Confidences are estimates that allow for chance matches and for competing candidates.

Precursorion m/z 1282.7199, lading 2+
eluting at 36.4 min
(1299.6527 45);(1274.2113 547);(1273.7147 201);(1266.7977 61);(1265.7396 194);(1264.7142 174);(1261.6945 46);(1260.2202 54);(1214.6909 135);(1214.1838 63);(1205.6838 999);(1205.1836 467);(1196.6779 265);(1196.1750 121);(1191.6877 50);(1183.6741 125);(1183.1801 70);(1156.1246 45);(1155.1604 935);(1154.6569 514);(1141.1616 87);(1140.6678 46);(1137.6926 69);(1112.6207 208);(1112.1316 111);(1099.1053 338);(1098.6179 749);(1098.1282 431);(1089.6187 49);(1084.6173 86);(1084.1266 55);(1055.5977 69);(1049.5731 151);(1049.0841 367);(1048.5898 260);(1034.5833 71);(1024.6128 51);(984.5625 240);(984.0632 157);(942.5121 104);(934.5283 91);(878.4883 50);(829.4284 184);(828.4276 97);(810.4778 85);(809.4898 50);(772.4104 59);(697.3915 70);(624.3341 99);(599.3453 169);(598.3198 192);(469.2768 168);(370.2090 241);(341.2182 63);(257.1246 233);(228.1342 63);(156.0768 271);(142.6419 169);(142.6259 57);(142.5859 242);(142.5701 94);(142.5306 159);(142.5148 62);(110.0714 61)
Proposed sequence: IVETRPLSKLKC[Propionamide]WELVEVLTH
Estimated confidence: 0.70
Neutral mass: 2563.425 Da
Ions assigned: 110.07 is imm. H; 156.08 is y1; 257.12 is y2; 370.21 is y3; 469.28 is y4; 598.32 is y5; 599.35 is b5; 697.39 is y6; 809.49 is b7; 810.48 is y7; 878.49 is y14²⁺; 934.53 is b15²⁺; 984.06 is b16²⁺; 984.56 is b16²⁺ isotope; 1024.61 is b9; 1048.59 is b17²⁺; 1049.08 is b17²⁺ isotope; 1089.62 is b18-NH3²⁺; 1098.13 is b18²⁺; 1112.13 is y18²⁺; 1137.69 is b10; 1154.66 is b19²⁺; 1155.16 is b19²⁺ isotope; 1196.18 is b20-H2O²⁺; 1196.68 is b20-NH3²⁺; 1205.18 is b20²⁺; 1205.68 is b20²⁺ isotope; 1273.71 is precursor-H2O²⁺; 1274.21 is precursor-NH3²⁺; 1299.65 is y10

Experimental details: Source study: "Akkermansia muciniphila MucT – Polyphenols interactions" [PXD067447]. The biological material was derived from Akkermansia muciniphila ATCC BAA-835. The sample: strain: MucT (ATCC BAA-835); material: cells; medium: basal medium; treatment: vehicle control; time: 12 h. The sample was digested using trypsin. MS instrument: Orbitrap Exploris 480 | fragmentation: HCD.